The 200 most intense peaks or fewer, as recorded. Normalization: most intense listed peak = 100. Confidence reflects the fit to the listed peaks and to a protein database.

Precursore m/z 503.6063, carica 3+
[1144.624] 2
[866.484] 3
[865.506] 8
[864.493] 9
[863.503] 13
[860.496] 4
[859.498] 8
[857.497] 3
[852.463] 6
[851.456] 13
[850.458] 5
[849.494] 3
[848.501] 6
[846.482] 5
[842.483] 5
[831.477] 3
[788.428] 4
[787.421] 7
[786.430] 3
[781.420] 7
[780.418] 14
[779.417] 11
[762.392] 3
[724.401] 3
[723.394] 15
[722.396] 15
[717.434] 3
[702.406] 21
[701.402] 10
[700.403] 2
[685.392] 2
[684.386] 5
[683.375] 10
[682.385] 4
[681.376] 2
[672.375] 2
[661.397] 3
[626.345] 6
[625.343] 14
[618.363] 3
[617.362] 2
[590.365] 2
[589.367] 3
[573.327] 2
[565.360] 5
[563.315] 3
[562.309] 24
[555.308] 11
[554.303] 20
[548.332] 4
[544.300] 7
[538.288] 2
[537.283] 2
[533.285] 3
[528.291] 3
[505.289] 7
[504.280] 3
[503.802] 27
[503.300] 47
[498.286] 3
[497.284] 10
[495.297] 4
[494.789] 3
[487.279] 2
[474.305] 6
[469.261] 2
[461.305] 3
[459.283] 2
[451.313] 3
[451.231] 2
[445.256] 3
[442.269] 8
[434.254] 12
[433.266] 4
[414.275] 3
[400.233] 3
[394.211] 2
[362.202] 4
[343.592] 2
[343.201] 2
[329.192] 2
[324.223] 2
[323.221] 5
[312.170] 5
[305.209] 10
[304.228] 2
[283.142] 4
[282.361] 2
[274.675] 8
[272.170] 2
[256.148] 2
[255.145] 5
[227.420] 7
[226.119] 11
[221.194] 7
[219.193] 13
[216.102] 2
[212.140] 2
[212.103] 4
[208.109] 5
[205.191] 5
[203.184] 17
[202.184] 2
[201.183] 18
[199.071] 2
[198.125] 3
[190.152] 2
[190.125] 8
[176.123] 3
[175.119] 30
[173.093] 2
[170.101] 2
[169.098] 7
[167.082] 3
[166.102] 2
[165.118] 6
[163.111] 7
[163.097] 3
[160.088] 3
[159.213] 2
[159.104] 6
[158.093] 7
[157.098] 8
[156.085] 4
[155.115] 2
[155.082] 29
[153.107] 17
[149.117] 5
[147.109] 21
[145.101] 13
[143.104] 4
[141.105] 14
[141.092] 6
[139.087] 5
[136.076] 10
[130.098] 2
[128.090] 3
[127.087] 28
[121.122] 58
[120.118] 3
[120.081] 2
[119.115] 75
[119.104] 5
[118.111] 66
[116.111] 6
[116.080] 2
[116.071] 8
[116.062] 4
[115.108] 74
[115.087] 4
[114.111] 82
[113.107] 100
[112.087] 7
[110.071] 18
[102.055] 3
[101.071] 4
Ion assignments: 102.055 is Imm-E; 112.087 is Imm-R-NH3; 113.107 is reporter; 114.111 is reporter; 115.108 is reporter; 116.111 is reporter; 118.111 is reporter; 119.104 is reporter; 119.115 is reporter; 120.118 is reporter; 121.122 is reporter; 158.093 is y1-NH3; 175.119 is y1; 176.123 is y1 M+1; 226.119 is internal AGP; 255.145 is y2-NH3; 256.148 is y2-NH3 M+1; 272.170 is y2; 283.142 is internal GPAG; 312.170 is y3-NH3; 329.192 is y3; 394.211 is internal PAGPA; 400.233 is y4; 434.254 is b1; 451.231 is internal PAGPAG; 487.279 is b2-H2O; 497.284 is y5; 498.286 is y5 M+1; 505.289 is b2; 537.283 is y6-NH3; 544.300 is b3-H2O; 554.303 is y6; 555.308 is y6 M+1; 562.309 is b3; 563.315 is b3 M+1; 625.343 is y7; 626.345 is y7 M+1; 722.396 is y8; 762.392 is y9-NH3; 779.417 is y9; 787.421 is b6; 788.428 is b6 M+1; 850.458 is y10
Assignment: (itraq8)-EAGPAGPAGPAGPR 0.99
Elemental formula: C58[13C]7H105N20[15N]O20 | Calculated monoisotopic mass: 1507.8050 Da | Precursor error: -5.2 ppm | Explained intensity: 49% | Backbone bonds with an ion: 13 of 13 | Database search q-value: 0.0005

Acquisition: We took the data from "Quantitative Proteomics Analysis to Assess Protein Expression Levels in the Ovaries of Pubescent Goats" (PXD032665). The sample was sourced from Capra hircus. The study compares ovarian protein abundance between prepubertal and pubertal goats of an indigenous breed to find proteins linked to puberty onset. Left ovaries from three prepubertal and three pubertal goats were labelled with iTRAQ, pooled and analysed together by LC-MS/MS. Recorded for this sample: strain: Anhui white goat; material: ovary; itraq mix: prepubertal and pubertal ovaries. Digestion of the proteins employed trypsin. The experiment used Q Exactive HF as its mass spectrometer.